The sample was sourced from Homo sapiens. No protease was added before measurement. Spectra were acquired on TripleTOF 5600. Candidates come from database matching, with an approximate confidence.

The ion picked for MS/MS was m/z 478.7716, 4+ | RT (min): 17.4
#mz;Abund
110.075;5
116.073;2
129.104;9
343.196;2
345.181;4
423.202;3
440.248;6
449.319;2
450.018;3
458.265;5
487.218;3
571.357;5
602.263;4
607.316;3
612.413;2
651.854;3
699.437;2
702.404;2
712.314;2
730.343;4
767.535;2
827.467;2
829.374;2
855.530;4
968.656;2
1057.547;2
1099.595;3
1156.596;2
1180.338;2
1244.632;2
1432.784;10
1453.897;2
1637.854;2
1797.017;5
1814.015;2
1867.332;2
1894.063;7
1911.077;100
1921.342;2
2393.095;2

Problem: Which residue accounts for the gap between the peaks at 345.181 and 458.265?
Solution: The two peaks differ by 113.084; this matches leucine or isoleucine (L/I), residue mass 113.084.

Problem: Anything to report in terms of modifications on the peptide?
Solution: None to report.

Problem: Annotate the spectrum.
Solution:
116.07,y1
487.22,y4
602.26,y5
730.34,y6
423.20,y7²⁺
1057.55,y9
1156.60,y10
607.32,y11²⁺
450.02,y16⁴⁺
345.18,b3
458.27,b4
571.36,b5
699.44,b6
855.53,b8
968.66,b9
1797.02,b16
712.31,y6-H2O
440.25,b4-H2O
343.20,int VDK
110.08,H immonium

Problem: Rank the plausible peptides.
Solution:
  DTKLIKGVIVDKDFSHP | 99%